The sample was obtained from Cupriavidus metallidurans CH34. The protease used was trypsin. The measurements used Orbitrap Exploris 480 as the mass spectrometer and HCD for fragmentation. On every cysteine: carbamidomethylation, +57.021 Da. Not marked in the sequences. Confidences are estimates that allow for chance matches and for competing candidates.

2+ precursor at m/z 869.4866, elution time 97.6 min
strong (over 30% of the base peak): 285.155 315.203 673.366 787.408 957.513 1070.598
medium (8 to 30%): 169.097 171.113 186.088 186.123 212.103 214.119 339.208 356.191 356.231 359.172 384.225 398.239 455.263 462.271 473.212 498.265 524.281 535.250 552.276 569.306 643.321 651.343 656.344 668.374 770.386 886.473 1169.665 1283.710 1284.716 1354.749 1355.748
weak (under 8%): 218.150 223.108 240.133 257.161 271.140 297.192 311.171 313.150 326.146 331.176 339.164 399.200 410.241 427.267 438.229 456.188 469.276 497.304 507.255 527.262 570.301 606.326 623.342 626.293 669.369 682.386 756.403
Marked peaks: int(PA) = 169.097, b2 = 171.113, int(AN) = 186.088, int(NV-CO) = 186.123, int(NP) = 212.103, int(NV) = 214.119, y2 = 218.150, a3 = 257.161, b3 = 285.155, y3-H2O = 297.192, int(VNP) = 311.171, y3 = 315.203, int(NPN) = 326.146, int(ANVA) = 356.191, a4 = 356.231, int(PNF) = 359.172, b4 = 384.225, int(ANVI) = 398.239, int(NVAN) = 399.200, a5 = 427.267, b5-NH3 = 438.229, b5 = 455.263, y4 = 462.271, int(NPNF) = 473.212, int(PNFPA) = 527.262, b6-NH3 = 552.276, b6 = 569.306, b7-NH3 = 651.343, y6-NH3 = 656.344, b7 = 668.374, y13-NH3^2+ = 669.369, y6 = 673.366, y7-NH3 = 770.386, y7 = 787.408, y8 = 886.473, y9 = 957.513, y10 = 1070.598, y11 = 1169.665, y12 = 1283.710, y12 13C = 1284.716, y13 = 1354.749, y13 13C = 1355.748
Hits:
1. VANVANVIAVNPNFPAK 99%
Molecular formula: C79H128N22O22
Precursor error: +0.7 ppm
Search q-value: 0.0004
Taxon: Cupriavidus metallidurans
Observed mass: 1736.959 Da
Termini: one end was not made by the enzyme
Order taken from the database: V1-A2, P12-N13, A16-K17